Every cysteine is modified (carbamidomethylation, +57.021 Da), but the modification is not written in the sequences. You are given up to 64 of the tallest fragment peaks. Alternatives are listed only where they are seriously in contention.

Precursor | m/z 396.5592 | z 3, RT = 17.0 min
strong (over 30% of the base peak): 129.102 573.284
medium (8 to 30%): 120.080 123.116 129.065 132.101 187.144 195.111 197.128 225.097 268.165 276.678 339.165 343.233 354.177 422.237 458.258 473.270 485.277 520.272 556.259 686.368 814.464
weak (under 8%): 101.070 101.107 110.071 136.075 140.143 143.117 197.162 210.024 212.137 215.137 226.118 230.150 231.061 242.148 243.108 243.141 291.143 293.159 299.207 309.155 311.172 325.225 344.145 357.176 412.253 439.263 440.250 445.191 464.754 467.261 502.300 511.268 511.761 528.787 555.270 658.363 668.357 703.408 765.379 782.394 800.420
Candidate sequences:
1. KTIDDLKNQI, near certain, 99%
Calculated monoisotopic mass: 1186.6558 Da; Error: +0.0 ppm; Matched intensity: 37%; Bonds covered: 8 of 9; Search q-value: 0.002; Source protein: Keratin, type I cytoskeletal 10 (KRT10, P13645); Residues: 201-210; Taxon: Homo sapiens; Peptide ends: one end was not made by the enzyme
Peak annotations:
b5 573.284
y4-NH3 485.277
b9-NH3 2+ 520.272
y1 132.101
b6 686.368
b3 343.233
b4 458.258
b7 814.464
b5-NH3 556.259
int TIDD 445.191
b4-H2O 440.250
b5-H2O 555.270
y3-NH3 357.176
b2-H2O 212.137
y4-NH3 2+ 243.141
b2 230.150
int IDD 344.145
y4 502.300
immonium Q 101.070
b6-H2O 668.357
b8 2+ 464.754
b9 2+ 528.787
a1 101.107
b3-H2O 325.225
y2-H2O 242.148

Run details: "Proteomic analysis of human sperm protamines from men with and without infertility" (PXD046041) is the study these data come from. The sample comes from Homo sapiens. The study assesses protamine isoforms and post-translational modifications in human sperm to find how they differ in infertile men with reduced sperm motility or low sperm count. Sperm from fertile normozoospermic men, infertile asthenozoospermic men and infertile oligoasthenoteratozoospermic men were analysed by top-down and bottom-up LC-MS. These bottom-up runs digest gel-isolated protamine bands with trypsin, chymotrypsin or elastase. Recorded for this sample: material: sperm; extract: acid-extracted protamines, gel bands of protamine 1 and 2. Proteins were cut into peptides with chymotrypsin. Instrument for these spectra: Orbitrap Fusion Lumos.